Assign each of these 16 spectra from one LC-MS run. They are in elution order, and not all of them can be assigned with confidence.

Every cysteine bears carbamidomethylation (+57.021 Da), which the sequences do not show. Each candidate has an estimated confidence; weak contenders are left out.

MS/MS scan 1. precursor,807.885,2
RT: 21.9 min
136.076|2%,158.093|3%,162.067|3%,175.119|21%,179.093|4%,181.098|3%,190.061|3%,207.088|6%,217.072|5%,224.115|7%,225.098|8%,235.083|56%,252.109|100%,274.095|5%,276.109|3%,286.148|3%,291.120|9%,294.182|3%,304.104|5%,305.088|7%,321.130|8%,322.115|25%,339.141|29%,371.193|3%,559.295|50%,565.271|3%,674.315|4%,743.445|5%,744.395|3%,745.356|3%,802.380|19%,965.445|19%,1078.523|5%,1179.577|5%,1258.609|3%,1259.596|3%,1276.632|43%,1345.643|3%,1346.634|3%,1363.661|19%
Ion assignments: 175.119 [y1], 559.295 [y5], 674.315 [y6], 745.356 [y7], 802.380 [y8], 965.445 [y9], 1078.523 [y10], 1179.577 [y11], 1276.632 [y12], 1363.661 [y13], 252.109 [b2], 339.141 [b3], 158.093 [y1-NH3], 286.148 [y2-NH3], 1258.609 [y12-H2O], 1259.596 [y12-NH3], 1345.643 [y13-H2O], 1346.634 [y13-NH3], 235.083 [b2-NH3], 321.130 [b3-H2O], 322.115 [b3-NH3], 224.115 [a2], 207.088 [internal HS-H2O], 225.098 [internal HS], 136.076 [Y immonium]
Suggested sequence: NHSPTLYGADGQAQR (prob. 99%)

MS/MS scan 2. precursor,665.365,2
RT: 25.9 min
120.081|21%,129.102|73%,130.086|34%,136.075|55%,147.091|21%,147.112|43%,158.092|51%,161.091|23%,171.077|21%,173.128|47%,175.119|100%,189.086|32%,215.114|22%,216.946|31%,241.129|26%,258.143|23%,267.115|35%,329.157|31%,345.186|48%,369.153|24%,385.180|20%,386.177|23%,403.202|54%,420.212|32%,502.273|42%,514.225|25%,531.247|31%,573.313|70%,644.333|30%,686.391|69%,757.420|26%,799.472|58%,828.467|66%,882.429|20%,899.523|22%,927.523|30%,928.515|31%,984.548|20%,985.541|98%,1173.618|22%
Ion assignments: 175.119 [y1], 403.202 [y4], 502.273 [y5], 573.313 [y6], 686.391 [y7], 799.472 [y8], 928.515 [y9], 985.541 [y10], 189.086 [b2], 345.186 [b3], 531.247 [b5], 644.333 [b6], 757.420 [b7], 828.467 [b8], 927.523 [b9], 984.548 [b10], 158.092 [y1-NH3], 215.114 [y2-NH3], 329.157 [y3-NH3], 386.177 [y4-NH3], 171.077 [b2-H2O], 385.180 [b4-NH3], 514.225 [b5-NH3], 161.091 [a2], 899.523 [a9]
Suggested sequence: STRGEILAVGNGR (prob. 99%)

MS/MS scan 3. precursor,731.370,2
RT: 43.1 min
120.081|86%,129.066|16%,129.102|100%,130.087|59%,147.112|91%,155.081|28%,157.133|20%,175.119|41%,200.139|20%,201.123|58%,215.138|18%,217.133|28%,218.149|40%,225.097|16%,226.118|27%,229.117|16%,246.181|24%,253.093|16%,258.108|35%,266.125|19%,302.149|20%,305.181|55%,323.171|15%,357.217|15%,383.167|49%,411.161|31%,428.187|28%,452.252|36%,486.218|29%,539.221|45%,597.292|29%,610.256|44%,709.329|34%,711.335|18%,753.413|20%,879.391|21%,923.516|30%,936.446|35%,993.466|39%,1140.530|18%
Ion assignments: 147.112 [y1], 218.149 [y2], 305.181 [y3], 452.252 [y4], 753.413 [y7], 923.516 [y9], 411.161 [b4], 539.221 [b5], 610.256 [b6], 709.329 [b7], 129.102 [y1-H2O], 130.087 [y1-NH3], 200.139 [y2-H2O], 201.123 [y2-NH3], 879.391 [b9-H2O], 993.466 [b10-NH3], 1140.530 [b11-NH3], 383.167 [a4], 215.138 [internal TL], 225.097 [internal DH-CO], 253.093 [internal DH], 266.125 [internal HQ], 120.081 [F immonium]
Suggested sequence: ASDHQAVSTLFSAK (prob. 99%)

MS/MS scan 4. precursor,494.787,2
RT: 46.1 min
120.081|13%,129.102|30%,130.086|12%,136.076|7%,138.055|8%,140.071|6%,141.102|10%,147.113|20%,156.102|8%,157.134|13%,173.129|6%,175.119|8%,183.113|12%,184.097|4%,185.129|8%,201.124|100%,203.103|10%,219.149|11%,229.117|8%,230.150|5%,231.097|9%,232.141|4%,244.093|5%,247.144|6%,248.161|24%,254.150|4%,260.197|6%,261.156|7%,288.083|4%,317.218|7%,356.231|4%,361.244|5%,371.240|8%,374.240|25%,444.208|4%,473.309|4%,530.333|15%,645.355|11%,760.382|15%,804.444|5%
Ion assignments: 147.113 [y1], 248.161 [y2], 361.244 [y3], 804.444 [y7], 185.129 [b2], 129.102 [y1-H2O], 130.086 [y1-NH3], 230.150 [y2-H2O], 254.150 [b3-H2O], 157.134 [a2], 444.208 [internal SLNE]
Suggested sequence: IASLNELTK (prob. 99%)

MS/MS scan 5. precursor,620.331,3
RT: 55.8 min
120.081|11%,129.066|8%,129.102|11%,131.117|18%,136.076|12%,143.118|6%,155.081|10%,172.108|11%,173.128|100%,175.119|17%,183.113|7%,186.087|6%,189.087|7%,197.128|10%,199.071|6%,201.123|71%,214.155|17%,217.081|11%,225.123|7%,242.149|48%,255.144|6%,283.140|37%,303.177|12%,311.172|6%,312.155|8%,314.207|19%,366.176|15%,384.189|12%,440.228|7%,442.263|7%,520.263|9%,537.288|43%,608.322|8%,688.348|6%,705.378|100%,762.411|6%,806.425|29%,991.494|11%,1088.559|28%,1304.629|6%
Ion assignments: 175.119 [y1], 303.177 [y2], 537.288 [y4], 608.322 [y5], 705.378 [y6], 806.425 [y7], 991.494 [y9], 1088.559 [y10], 1304.629 [y12], 201.123 [b2], 314.207 [b3], 442.263 [b4], 520.263 [y4-NH3], 688.348 [y6-NH3], 183.113 [b2-H2O], 173.128 [a2], 155.081 [internal PG], 186.087 [internal GQ], 189.087 [internal SE-CO], 199.071 [internal SE-H2O], 214.155 [internal LQ-CO], 217.081 [internal SE], 242.149 [internal LQ], 283.140 [internal PGQ], 384.189 [internal PGQT]
Suggested sequence: SLLQISEPGQTPAPHQR (prob. 99%)

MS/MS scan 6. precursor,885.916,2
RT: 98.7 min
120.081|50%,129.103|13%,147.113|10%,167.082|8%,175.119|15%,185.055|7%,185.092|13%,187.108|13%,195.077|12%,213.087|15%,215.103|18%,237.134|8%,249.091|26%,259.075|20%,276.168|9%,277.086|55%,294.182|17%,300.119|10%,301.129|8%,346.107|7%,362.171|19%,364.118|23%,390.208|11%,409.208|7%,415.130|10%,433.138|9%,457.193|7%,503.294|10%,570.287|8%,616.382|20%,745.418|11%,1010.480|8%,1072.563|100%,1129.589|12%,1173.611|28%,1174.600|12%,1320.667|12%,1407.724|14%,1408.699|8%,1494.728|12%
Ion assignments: 175.119 [y1], 276.168 [y2], 390.208 [y3], 503.294 [y4], 616.382 [y5], 745.418 [y6], 1072.563 [y9], 1173.611 [y10], 1320.667 [y11], 1407.724 [y12], 1494.728 [y13], 277.086 [b2], 364.118 [b3], 213.087 [b2-CH4SO], 259.075 [b2-H2O], 300.119 [b3-CH4SO], 346.107 [b3-H2O], 433.138 [b4-H2O], 249.091 [a2], 457.193 [internal PTEE], 120.081 [F immonium]
Suggested sequence: M[+15.9949]ESSFTPTEELLNTR (prob. 99%)

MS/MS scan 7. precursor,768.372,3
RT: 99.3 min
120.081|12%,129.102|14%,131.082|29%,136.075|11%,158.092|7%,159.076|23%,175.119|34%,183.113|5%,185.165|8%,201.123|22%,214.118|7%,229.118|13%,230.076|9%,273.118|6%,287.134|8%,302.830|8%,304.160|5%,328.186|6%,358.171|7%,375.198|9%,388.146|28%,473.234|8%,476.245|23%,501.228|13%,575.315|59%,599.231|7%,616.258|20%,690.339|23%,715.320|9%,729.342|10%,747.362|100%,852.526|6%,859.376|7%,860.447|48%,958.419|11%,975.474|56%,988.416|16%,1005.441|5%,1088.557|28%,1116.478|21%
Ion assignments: 175.119 [y1], 304.160 [y2], 375.198 [y3], 476.245 [y4], 575.315 [y5], 690.339 [y6], 747.362 [y7], 860.447 [y8], 975.474 [y9], 1088.557 [y10], 159.076 [b2], 273.118 [b3], 388.146 [b4], 501.228 [b5], 859.376 [b8], 988.416 [b9], 1116.478 [b10], 158.092 [y1-NH3], 287.134 [y2-NH3], 358.171 [y3-NH3], 131.082 [a2], 473.234 [a5], 183.113 [internal VT-H2O], 201.123 [internal VT], 229.118 [internal DI], 230.076 [internal ND], 328.186 [internal VLD]
Suggested sequence: SANDIKDDEQVLDIGDVTAER (prob. 99%)

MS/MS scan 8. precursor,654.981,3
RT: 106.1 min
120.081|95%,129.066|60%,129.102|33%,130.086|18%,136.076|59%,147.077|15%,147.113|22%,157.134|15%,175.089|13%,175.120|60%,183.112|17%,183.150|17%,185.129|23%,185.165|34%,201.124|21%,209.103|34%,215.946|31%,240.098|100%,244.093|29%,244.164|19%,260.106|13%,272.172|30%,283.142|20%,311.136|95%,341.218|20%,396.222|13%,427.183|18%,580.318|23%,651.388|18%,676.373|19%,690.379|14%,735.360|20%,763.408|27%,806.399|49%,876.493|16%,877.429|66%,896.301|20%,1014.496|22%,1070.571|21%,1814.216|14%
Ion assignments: 175.120 [y1], 735.360 [y6], 806.399 [y7], 877.429 [y8], 1014.496 [y9], 240.098 [b2-H2O], 311.136 [b3-H2O], 157.134 [internal AL-CO], 185.129 [internal AL], 209.103 [internal HA], 260.106 [internal AMG], 120.081 [F immonium]
Suggested sequence: EQALAMGFTHAACGPFVR (prob. 90%)

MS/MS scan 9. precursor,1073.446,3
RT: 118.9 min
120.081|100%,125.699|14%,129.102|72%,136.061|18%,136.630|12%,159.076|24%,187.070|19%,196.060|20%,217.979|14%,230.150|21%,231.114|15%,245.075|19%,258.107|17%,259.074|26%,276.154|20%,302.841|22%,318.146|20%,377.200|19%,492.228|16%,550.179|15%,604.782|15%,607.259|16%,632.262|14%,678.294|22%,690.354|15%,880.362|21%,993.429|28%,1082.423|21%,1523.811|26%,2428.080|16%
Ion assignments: 276.154 [y2], 377.200 [y3], 492.228 [y4], 607.259 [y5], 678.294 [y6], 880.362 [y8], 1082.423 [y10], 259.074 [b2-H2O], 690.354 [b6-CH4SO], 993.429 [b9-H2O], 159.076 [internal SA], 187.070 [internal GE], 230.150 [internal TK], 258.107 [internal AGE], 120.081 [F immonium]
Suggested sequence: EM[+15.9949]LLNHAGEFTSAADFAGEESDSDADDTKE (prob. 60%); else something else (prob. 40%)

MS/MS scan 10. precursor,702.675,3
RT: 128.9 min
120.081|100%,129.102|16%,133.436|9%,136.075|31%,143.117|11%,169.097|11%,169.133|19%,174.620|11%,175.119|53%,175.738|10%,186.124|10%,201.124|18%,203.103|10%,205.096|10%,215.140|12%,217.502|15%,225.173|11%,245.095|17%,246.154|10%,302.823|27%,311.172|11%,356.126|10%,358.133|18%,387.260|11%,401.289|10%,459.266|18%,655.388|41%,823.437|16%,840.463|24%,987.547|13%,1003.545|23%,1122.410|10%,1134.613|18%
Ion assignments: 175.119 [y1], 246.154 [y2], 459.266 [y4], 655.388 [y6], 840.463 [y8], 987.547 [y9], 1134.613 [y10], 358.133 [b3], 823.437 [y8-NH3], 205.096 [internal FG], 245.095 [internal PM[+15.9949]], 311.172 [internal PVN], 120.081 [F immonium]
Suggested sequence: NDQLQEPM[+15.9949]FFGQPVNVAR (prob. 90%)

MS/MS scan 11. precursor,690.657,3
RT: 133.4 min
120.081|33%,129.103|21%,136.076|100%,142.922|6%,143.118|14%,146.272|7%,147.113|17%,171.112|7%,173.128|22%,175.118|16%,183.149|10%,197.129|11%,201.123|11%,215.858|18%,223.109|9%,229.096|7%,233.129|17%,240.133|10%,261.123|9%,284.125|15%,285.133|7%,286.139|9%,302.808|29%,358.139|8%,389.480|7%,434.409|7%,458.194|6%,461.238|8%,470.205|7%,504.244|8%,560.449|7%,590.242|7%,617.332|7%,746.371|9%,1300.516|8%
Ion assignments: 147.113 [y1], 504.244 [y4], 617.332 [y5], 746.371 [y6], 201.123 [b2], 461.238 [b4], 129.103 [y1-H2O], 173.128 [a2], 358.139 [internal NNE], 136.076 [Y immonium]
Suggested sequence: ISPYLCTYYYEINNEK (prob. 90%)

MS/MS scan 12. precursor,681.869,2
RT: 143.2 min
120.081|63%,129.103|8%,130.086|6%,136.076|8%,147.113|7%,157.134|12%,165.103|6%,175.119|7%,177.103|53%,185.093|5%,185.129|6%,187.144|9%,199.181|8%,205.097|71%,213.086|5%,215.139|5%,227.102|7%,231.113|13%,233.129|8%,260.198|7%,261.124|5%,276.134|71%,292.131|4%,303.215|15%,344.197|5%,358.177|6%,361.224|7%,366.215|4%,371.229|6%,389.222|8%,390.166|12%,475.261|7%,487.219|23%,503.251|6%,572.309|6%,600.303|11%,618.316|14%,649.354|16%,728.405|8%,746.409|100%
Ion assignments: 147.113 [y1], 260.198 [y2], 649.354 [y5], 746.409 [y6], 205.097 [b2], 276.134 [b3], 389.222 [b4], 129.103 [y1-H2O], 130.086 [y1-NH3], 371.229 [y3-H2O], 728.405 [y6-H2O], 177.103 [a2], 361.224 [a4], 157.134 [internal AL-CO], 185.093 [internal DP-CO], 185.129 [internal AL], 213.086 [internal DP], 233.129 [internal PY-CO], 261.124 [internal PY], 358.177 [internal PPY], 390.166 [internal PYE], 487.219 [internal PPYE], 503.251 [internal PYEL], 600.303 [internal PPYEL], 120.081 [F immonium], 136.076 [Y immonium]
Suggested sequence: GFALIDPPYELK (prob. 99%)

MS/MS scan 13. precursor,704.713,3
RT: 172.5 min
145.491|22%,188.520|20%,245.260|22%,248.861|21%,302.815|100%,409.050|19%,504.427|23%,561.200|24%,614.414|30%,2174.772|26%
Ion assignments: 614.414 [y6]
Suggested sequence: LAPQGEEALDMETLAAVLLK (prob. 60%); else something else (prob. 40%)

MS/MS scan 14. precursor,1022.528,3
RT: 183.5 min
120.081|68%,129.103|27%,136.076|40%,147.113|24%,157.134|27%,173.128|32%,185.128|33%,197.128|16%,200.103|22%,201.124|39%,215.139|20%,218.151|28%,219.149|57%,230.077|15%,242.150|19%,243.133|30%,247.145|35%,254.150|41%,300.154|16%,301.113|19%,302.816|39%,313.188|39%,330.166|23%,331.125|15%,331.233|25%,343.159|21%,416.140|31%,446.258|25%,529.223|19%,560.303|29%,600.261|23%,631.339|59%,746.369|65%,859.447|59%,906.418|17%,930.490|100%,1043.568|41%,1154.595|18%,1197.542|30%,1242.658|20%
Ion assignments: 147.113 [y1], 218.151 [y2], 331.233 [y3], 446.258 [y4], 560.303 [y5], 631.339 [y6], 746.369 [y7], 859.447 [y8], 930.490 [y9], 1043.568 [y10], 1242.658 [y12], 247.145 [b2], 906.418 [b8], 1197.542 [b11], 129.103 [y1-H2O], 201.124 [y2-NH3], 1154.595 [y11-NH3], 219.149 [a2], 157.134 [internal AL-CO], 185.128 [internal AL], 200.103 [internal AQ], 215.139 [internal LE-CO], 230.077 [internal ND], 242.150 [internal QL], 243.133 [internal LE], 300.154 [internal AID], 301.113 [internal DAN], 313.188 [internal LAQ], 330.166 [internal SLE], 331.125 [internal TND], 343.159 [internal NDI], 416.140 [internal DAND], 120.081 [F immonium], 136.076 [Y immonium]
Suggested sequence: FVSETNDIYGALASLELAQLAIDANDLAK (prob. 99%)

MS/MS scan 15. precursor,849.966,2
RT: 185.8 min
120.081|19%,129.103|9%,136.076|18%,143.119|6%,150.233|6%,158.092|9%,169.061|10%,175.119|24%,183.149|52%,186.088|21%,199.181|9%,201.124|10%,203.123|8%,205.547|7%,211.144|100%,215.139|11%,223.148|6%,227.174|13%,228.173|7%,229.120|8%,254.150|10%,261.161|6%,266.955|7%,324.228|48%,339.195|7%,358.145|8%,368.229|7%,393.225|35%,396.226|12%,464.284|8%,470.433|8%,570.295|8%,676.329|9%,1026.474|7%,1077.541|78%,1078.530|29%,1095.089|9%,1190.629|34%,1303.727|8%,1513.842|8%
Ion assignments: 175.119 [y1], 393.225 [y3], 1077.541 [y9], 1190.629 [y10], 1513.842 [y13], 186.088 [b2], 396.226 [b4], 169.061 [b2-NH3], 158.092 [a2], 368.229 [a4], 324.228 [internal PLI], 358.145 [internal PEM], 570.295 [internal PEMVI], 120.081 [F immonium]
Suggested sequence: GQPLILPEMVIDAFR (prob. 90%)

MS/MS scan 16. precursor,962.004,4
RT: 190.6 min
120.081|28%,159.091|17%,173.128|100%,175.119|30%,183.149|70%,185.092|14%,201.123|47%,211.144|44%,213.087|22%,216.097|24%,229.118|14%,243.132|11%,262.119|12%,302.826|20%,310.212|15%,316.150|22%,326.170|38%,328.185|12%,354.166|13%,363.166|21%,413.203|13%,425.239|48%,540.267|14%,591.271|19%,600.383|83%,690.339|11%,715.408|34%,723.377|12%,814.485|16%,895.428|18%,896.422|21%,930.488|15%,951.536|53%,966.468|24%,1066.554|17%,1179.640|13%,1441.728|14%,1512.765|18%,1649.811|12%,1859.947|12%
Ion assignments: 175.119 [y1], 600.383 [y6], 715.408 [y7], 814.485 [y8], 951.536 [y9], 1066.554 [y10], 1179.640 [y11], 1441.728 [y13], 1512.765 [y14], 1649.811 [y15], 1859.947 [y17], 930.488 [y17++], 201.123 [b2], 316.150 [b3], 413.203 [b4], 173.128 [a2], 183.149 [internal PI-CO], 185.092 [internal DP-CO], 211.144 [internal PI], 213.087 [internal DP], 216.097 [internal TN], 229.118 [internal ID], 243.132 [internal LE], 262.119 [internal NF], 310.212 [internal PIV], 326.170 [internal IDP], 328.185 [internal IVD], 363.166 [internal TNF], 425.239 [internal DPIV], 120.081 [F immonium]
Suggested sequence: SIDPIVDITNFVLLEMGQPLHAFDLDHVDGAVVVR (prob. 90%)

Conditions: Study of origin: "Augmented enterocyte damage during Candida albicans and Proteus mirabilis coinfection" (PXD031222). Species listed for the study: Candida albicans and Proteus mirabilis HI4320. Pellets were bead-beaten in SDS lysis buffer; supernatants were concentrated on C4 SPE. Proteins were reduced, alkylated, acetone-precipitated and digested with trypsin/LysC. Nano-LC on a 50 cm C18 column, positive ESI, Q Exactive HF data-dependent Top15 HCD, label-free. Cleaved with trypsin. Analysis was carried out on Q Exactive HF.